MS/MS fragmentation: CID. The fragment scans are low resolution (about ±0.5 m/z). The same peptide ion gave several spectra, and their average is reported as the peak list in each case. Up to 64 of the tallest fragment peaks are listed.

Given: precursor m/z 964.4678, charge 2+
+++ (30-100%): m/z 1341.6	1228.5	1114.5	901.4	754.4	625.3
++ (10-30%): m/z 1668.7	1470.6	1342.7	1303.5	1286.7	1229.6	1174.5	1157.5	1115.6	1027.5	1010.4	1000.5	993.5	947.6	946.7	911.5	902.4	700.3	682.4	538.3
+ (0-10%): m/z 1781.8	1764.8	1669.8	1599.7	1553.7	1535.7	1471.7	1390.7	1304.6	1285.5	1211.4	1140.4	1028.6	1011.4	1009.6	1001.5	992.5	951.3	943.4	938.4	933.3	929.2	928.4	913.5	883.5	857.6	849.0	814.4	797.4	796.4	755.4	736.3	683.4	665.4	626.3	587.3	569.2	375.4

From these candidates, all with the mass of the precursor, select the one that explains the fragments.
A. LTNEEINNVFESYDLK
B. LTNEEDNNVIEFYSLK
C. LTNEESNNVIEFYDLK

LTNEEINNVFESYDLK (A).

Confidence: almost certain
Fragment ions: 538.3 is y4, 625.3 is y5, 754.4 is y6, 901.4 is y7, 1000.5 is y8, 1114.5 is y9, 1228.5 is y10, 1341.6 is y11, 1470.6 is y12, 1599.7 is y13, 857.6 is y14²⁺, 587.3 is b5, 700.3 is b6, 814.4 is b7, 928.4 is b8, 1027.5 is b9, 1174.5 is b10, 1303.5 is b11, 1390.7 is b12, 1553.7 is b13, 1668.7 is b14, 1781.8 is b15, 883.5 is y7-H2O, 569.2 is b5-H2O, 682.4 is b6-H2O, 796.4 is b7-H2O, 797.4 is b7-NH3, 1009.6 is b9-H2O, 1010.4 is b9-NH3, 1157.5 is b10-NH3, 1285.5 is b11-H2O, 1535.7 is b13-H2O, 1764.8 is b15-NH3, 736.3 is y6-H2O or y12²⁺, 626.3 is y5 M+1, 755.4 is y6 M+1, 902.4 is y7 M+1, 1001.5 is y8 M+1, 1011.4 is b9-NH3 M+1, 1028.6 is b9 M+1, 1115.6 is y9 M+1, 1229.6 is y10 M+1, 1304.6 is b11 M+1, 1342.7 is y11 M+1, 1471.7 is y12 M+1, 1669.8 is b14 M+1